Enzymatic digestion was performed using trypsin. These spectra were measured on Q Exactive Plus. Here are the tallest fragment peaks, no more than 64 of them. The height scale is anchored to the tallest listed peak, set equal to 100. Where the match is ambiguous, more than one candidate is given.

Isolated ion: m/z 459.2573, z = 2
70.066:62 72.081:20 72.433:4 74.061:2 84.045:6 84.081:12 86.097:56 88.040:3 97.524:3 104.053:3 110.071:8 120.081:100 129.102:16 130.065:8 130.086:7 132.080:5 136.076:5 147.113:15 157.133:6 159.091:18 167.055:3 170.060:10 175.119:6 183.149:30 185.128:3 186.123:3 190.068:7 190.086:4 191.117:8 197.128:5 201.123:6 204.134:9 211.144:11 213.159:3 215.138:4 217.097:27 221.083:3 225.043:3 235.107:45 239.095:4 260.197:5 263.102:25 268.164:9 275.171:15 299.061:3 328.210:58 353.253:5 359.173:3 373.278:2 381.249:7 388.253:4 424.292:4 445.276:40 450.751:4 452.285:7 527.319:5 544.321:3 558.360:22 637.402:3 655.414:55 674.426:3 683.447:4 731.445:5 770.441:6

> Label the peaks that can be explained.
- 147.113: y1
- 204.134: y2
- 275.171: y3
- 388.253: y4
- 445.276: y5
- 558.360: y6
- 655.414: y7
- 328.210: y7 2+
- 770.441: y8
- 263.102: b2
- 129.102: y1-H2O
- 130.086: y1-NH3
- 186.123: y2-H2O
- 235.107: a2
- 157.133: internal LA-CO
- 183.149: internal PL-CO
- 185.128: internal LA
- 211.144: internal PL
- 268.164: internal PLG
- 381.249: internal PLGL
- 452.285: internal PLGLA
- 70.066: immonium P
- 84.081: immonium K-NH3
- 86.097: immonium L/I
- 88.040: immonium D
- 120.081: immonium F

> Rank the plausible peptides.
FDPLGLAGK, probability 99%

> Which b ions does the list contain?
b2.

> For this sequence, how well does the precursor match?
The theoretical m/z is 459.2582, which gives an error of -1.9 ppm.

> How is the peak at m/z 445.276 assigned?
Ion: y5. m/z: 445.276. Corresponds to the last 5 residues (GLAGK), charge 1+.